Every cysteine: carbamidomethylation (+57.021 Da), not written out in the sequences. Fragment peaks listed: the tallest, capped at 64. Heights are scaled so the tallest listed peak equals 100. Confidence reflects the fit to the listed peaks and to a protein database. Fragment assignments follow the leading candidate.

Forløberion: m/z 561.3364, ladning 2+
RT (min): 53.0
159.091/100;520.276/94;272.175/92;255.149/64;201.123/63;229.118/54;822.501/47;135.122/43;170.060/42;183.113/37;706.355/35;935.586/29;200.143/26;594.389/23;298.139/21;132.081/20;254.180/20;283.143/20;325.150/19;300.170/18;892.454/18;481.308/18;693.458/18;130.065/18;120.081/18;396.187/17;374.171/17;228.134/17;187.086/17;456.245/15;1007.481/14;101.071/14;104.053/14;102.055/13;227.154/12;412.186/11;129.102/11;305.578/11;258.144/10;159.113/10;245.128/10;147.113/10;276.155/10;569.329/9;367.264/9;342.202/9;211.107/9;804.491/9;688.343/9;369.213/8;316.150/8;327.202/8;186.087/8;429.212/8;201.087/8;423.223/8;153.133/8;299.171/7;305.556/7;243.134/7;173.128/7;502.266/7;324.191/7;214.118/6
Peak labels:
  102.055 Imm-E
  135.122 y1-H2O
  153.133 y1
  159.091 Imm-W
  254.180 y2
  272.175 a2
  300.170 b2
  324.191 internal LEV-H2O
  327.202 internal VIN
  342.202 internal LEV
  367.264 y3
  429.212 b3
  456.245 internal EVIN
  481.308 y4
  594.389 y5
  693.458 y6
  804.491 y7-H2O
  822.501 y7
  935.586 y8
Possible identities:
* WLEVINITK[+6.0201] [99%]
Molecular formula: C47[13C]6H86N12O14; Monoisotopic mass: 1120.6588 Da; Intensity explained: 36%; Bonds covered: 8 of 8; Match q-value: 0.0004; Source protein: Titin (Ttn, A2ASS6); Position in protein: 15878-15886; Neutral mass: 1120.658 Da

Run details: The sample was prepared from Mus musculus. Proteins were subjected to digestion with trypsin. Fragmentation: HCD.